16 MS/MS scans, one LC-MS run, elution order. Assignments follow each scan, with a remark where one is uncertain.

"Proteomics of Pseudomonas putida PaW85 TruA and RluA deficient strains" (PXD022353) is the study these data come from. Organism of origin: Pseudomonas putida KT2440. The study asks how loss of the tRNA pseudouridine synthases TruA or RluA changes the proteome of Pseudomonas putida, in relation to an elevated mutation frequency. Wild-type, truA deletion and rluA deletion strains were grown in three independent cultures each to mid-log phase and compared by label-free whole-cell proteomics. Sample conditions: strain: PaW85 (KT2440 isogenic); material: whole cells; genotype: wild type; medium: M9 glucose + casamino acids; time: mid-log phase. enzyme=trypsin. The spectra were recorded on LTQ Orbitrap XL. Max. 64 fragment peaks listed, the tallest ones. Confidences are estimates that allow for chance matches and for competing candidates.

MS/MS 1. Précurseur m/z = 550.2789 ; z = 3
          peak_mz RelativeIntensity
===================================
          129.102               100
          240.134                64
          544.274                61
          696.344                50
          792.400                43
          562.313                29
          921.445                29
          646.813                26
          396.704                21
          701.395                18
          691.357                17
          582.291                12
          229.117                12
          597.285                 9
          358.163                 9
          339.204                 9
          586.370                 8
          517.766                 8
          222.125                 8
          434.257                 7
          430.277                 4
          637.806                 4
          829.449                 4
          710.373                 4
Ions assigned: 434.26: y3+ +MRK, 562.31: y4+ +Q, 691.36: y5+ +E, 792.40: y6+ +T, 396.70: y6++, 921.45: y7+ +E, 517.77: y8++ +I, 582.29: y9++ +E, 646.81: y10++ +E, 696.34: y11++ +V, 129.10: y1-H2O+, 637.81: y10-H2O++, 240.13: b2-H2O+, 339.20: b3-H2O+, 597.29: b5-H2O+, 710.37: b6-H2O+, 544.27: parent-H2O+++, 229.12: int. VE, 358.16: int. VEE
Potential peptides:
1) EKVEEIETEQMRK - 0.99
Theoretical neutral mass: 1647.8138 Da
Order not fixed by the main ion series: E1-K2, M11-K13

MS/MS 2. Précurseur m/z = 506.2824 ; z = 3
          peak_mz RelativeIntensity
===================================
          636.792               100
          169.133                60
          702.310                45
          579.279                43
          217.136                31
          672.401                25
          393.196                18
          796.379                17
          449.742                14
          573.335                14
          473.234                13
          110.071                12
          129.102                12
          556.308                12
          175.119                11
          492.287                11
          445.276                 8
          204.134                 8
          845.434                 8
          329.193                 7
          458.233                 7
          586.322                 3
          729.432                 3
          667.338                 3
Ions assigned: 204.13: y2+ +GK, 445.28: y4+ +LQ, 573.34: y5+ +Q, 672.40: y6+ +V, 473.23: b5+, 586.32: b6+ +I, 845.43: b9+ +STA, 129.10: y1-H2O+, 556.31: y5-NH3+
Potential peptides:
1) KGEASISTAVQLQGK - 0.90
Theoretical neutral mass: 1515.8257 Da
Order not fixed by the main ion series: K1-S5, S7-A9, L12-Q13, G14-K15

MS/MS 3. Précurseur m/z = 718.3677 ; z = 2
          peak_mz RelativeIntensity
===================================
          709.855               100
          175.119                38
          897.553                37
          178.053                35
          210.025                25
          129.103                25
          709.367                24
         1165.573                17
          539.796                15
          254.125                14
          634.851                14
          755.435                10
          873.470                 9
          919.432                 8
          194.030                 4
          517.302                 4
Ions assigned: 175.12: y1+ +R, 517.30: y4+ +QLT, 873.47: y7+ +NIE, 1165.57: y9+ +YE, 919.43: b7+, 254.13: b2-NH3+, 709.37: parent-H2O++, 709.86: parent-NH3++
Potential peptides:
1) NRYENIEQLTR - 0.90
Theoretical neutral mass: 1434.7215 Da
Order not fixed by the main ion series: N1-R2, Y3-E4, N5-E7, Q8-T10

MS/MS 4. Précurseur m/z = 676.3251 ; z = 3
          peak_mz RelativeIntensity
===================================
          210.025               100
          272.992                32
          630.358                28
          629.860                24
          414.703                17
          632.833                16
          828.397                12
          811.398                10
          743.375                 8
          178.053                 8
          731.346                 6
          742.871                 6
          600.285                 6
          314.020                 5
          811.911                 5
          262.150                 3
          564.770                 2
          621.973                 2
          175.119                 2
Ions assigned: 175.12: y1+ +R, 262.15: y2+ +S, 731.35: y6+, 828.40: y7+ +P, 414.70: y7++, 742.87: y13++, 811.40: y14++ +H, 621.97: y17+++ +GGQ, 564.77: b10++, 600.29: b11++ +A, 743.38: y13++ M+1
Potential peptides:
1) YGGQHGRPFQAPPGWESR - 0.90
Theoretical neutral mass: 2025.9558 Da
Order not fixed by the main ion series: G2-Q4, G6-Q10, P13-E16

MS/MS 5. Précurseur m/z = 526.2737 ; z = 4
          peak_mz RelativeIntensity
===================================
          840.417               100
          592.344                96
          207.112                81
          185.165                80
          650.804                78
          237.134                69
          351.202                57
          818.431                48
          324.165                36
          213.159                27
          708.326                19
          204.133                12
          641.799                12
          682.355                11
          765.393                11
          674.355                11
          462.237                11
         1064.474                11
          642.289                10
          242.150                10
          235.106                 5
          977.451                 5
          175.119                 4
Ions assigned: 204.13: y2+ +GK, 351.20: y3+ +F, 592.34: y5+ +LQ, 237.13: b2+ +VH, 324.17: b3+ +S, 708.33: b7+, 650.80: b13++, 462.24: y4-NH3+, 641.80: b13-H2O++, 642.29: b13-NH3++, 242.15: int. LQ
Potential peptides:
1) VHSPSAEVQGHGNPILQFGK - 0.90
Theoretical neutral mass: 2101.0705 Da
Order not fixed by the main ion series: V1-H2, P4-E7, V8-N13, P14-I15, L16-Q17, G19-K20

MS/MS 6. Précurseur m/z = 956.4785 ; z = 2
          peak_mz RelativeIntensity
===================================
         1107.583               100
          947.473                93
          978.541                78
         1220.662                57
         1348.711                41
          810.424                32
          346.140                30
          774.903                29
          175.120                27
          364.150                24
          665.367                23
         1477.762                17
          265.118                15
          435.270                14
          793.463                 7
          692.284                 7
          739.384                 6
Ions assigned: 175.12: y1+ +R, 435.27: y3+ +FI, 665.37: y5+ +TE, 793.46: y6+ +K, 978.54: y8+ +GQ, 1107.58: y9+ +E, 1220.66: y10+ +I, 1348.71: y11+ +Q, 1477.76: y12+ +E, 739.38: y12++, 774.90: y13++ +A, 810.42: y14++ +A, 364.15: b3+ +EYA, 692.28: b6+ +AEQ, 346.14: b3-H2O+, 265.12: a2+, 947.47: parent-H2O++
Potential peptides:
1) EYAAEQIEGQKTEFIR - 0.99
Theoretical neutral mass: 1910.9374 Da
Order not fixed by the main ion series: E1-Y2, G9-Q10, T12-E13, F14-I15

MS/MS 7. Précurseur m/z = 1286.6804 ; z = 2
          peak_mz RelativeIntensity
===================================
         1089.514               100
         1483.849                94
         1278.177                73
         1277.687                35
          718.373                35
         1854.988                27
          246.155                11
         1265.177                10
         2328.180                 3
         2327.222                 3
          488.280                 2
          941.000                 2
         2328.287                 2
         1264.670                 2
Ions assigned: 246.16: y2+ +AR, 488.28: y4+ +IE, 718.37: y6+ +TE, 1089.51: y11+, 1483.85: b13+, 1854.99: b18+, 2327.22: b22+, 1277.69: parent-H2O++, 1278.18: parent-NH3++
Potential peptides:
1) RVILSKENTTIIDGAGADTEIEAR - 0.60

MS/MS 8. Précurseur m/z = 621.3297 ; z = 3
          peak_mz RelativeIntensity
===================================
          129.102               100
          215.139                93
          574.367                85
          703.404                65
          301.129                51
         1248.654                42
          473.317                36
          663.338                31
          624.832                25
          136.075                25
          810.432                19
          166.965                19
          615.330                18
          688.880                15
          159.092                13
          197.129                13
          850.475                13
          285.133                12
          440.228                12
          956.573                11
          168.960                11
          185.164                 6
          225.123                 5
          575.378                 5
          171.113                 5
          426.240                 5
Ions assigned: 473.32: y4+, 574.37: y5+ +T, 703.40: y6+ +E, 850.48: y7+ +F, 1248.65: y11+, 624.83: y11++, 688.88: y12++ +K, 810.43: y14++ +GW, 129.10: y1-H2O+, 225.12: b2-H2O+, 215.14: a2+, 615.33: parent-H2O+++, 171.11: int. LG, 159.09: immonium W
Potential peptides:
1) ELGWKPAETFETGIRK - 0.90
Theoretical neutral mass: 1860.9734 Da
Order not fixed by the main ion series: E1-L2, G3-W4, P6-T9, G13-K16

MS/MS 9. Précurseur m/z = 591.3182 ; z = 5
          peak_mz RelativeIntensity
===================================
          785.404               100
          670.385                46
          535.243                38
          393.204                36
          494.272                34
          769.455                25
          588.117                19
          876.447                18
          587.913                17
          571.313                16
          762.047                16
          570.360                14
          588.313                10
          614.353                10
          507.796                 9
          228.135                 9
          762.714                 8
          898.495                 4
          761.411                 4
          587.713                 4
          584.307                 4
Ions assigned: 494.27: y4+, 785.40: y7+ +PGH, 393.20: y7++, 898.50: y8+ +L, 571.31: y10++ +DK, 762.05: y21+++, 570.36: b5+, 587.71: parent-H2O^5, 587.91: parent-NH3^5, 228.14: int. LN, 588.12: parent-NH3^5 M+1, 588.31: parent-NH3^5 M+2
Potential peptides:
1) KLNLTVSSLNHVETGAFDKLPGHTFAR - 0.60

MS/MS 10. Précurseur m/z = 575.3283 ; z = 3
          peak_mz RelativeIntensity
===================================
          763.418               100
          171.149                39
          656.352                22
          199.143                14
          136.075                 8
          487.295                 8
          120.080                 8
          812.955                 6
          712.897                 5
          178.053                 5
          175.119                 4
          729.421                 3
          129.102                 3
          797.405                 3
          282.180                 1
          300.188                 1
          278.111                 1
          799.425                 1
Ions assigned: 175.12: y1+ +R, 487.30: y5+, 729.42: y7+ +LE, 656.35: y12++, 712.90: y13++ +L, 763.42: y14++ +T, 812.96: y15++ +V, 199.14: b2+ +VV, 300.19: b3+ +T, 282.18: b3-H2O+, 171.15: a2+
Potential peptides:
1) VVTLPRVDDLEAAIGR - 0.90
Theoretical neutral mass: 1722.9628 Da
Order not fixed by the main ion series: P5-D9, L10-E11, A12-G15

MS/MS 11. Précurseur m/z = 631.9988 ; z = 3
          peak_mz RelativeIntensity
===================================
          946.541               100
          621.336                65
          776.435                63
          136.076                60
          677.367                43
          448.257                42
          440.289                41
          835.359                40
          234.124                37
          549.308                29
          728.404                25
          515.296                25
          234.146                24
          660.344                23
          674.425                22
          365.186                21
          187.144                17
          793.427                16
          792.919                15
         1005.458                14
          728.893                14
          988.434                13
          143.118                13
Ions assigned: 234.15: y2+ +SK, 365.19: y3+ +M, 549.31: y5+ +AL, 677.37: y6+ +Q, 776.44: y7+ +V, 946.54: y9+ +GL, 835.36: b7+, 1005.46: b9+ +LG, 660.34: y6-NH3+, 988.43: b9-NH3+, 136.08: immonium Y
Potential peptides:
1) YKDAENNLGLVQALMSK - 0.99
Theoretical neutral mass: 1892.9666 Da
Order not fixed by the main ion series: Y1-N7, A13-L14, S16-K17

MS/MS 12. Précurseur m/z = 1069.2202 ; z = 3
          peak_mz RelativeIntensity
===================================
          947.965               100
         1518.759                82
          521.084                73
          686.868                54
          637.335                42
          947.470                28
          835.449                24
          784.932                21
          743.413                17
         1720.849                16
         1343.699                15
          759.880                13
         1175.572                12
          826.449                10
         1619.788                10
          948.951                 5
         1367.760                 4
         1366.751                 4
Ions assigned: 1175.57: y11+, 1518.76: y14+ +PFV, 759.88: y14++, 1619.79: y15+ +T, 1720.85: y16+ +T, 637.34: b11++, 686.87: b12++ +V, 743.41: b13++ +L, 784.93: b14-H2O++, 835.45: b15-H2O++
Potential peptides:
1) IEQGRHPVVEQVLTTPFVANDLGLDNSTR - 0.60

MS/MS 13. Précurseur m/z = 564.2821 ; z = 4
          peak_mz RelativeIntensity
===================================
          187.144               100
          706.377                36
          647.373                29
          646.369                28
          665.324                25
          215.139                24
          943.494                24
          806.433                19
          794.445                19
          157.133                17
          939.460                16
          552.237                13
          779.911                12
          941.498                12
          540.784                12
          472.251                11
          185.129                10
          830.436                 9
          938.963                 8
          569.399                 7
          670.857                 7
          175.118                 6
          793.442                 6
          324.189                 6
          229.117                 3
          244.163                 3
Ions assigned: 806.43: y8+, 943.49: y9+ +H, 472.25: y9++, 540.78: y10++ +H, 670.86: y12++ +FL, 706.38: y13++ +A, 779.91: y14++ +F, 830.44: y15++ +T, 938.96: y17++ +GC(+57.02), 215.14: b2+ +TL, 187.14: a2+, 939.46: y17++ M+1
Potential peptides:
1) TLYGC(+57.02)TFAFLHHGIGEFGVK - 0.90
Theoretical neutral mass: 2253.1041 Da
Order not fixed by the main ion series: T1-L2, G4-C5, F9-L10, G13-K20

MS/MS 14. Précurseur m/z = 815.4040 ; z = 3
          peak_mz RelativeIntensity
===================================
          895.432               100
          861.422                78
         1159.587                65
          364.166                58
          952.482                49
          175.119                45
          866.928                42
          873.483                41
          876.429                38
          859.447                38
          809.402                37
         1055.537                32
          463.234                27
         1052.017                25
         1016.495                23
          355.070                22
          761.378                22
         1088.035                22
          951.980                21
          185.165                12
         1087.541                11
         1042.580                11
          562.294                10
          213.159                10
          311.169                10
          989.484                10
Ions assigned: 175.12: y1+ +R, 866.93: y15++, 895.43: y16++ +G, 951.98: y17++ +L, 1016.50: y18++ +E, 1052.02: y19++ +A, 1087.54: y20++ +A, 809.40: b9+, 1088.04: y20++ M+1
Potential peptides:
1) AAQAAELGPDANVDAALDRWFSR - 0.90
Theoretical neutral mass: 2443.1880 Da
Order not fixed by the main ion series: A1-Q3, D10-S22

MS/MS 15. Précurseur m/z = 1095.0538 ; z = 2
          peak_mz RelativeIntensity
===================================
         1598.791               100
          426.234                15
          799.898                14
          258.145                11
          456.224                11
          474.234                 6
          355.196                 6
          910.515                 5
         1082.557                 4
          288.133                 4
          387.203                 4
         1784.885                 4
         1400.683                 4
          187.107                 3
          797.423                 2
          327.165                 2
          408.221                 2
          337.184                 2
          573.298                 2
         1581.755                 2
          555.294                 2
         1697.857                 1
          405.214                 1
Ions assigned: 797.42: y7+, 910.52: y8+ +I, 1082.56: y10+ +GD, 1400.68: y13+ +GNF, 1598.79: y15+ +PT, 799.90: y15++, 1697.86: y16+ +V, 1784.89: y17+ +S, 187.11: b2+ +SV, 258.15: b3+ +A, 405.21: b4+ +F, 1581.76: y15-NH3+, 387.20: b4-H2O+, 474.23: b5-H2O+, 573.30: b6-H2O+, 355.20: int. VPTG
Potential peptides:
1) SVAFSVPTGNFGDIFAGYLAR - 0.90
Theoretical neutral mass: 2188.0953 Da
Order not fixed by the main ion series: S1-V2, P7-T8, G9-F11, G12-D13, F15-R21

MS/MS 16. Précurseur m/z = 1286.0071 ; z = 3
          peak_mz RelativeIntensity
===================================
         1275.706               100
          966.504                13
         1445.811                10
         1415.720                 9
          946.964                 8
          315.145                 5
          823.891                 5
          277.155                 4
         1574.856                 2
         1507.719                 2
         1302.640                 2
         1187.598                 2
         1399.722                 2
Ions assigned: 966.50: y8+, 1275.71: y11+ +PIV, 1445.81: y13+ +GI, 1574.86: y14+ +E, 1187.60: b10+, 1302.64: b11+ +D, 1415.72: b12+ +I, 277.16: int. YI, 315.15: int. WQ
Potential peptides:
1) VFPLSNWTELDIWQYIYLEGIPIVPLYFAAER - 0.60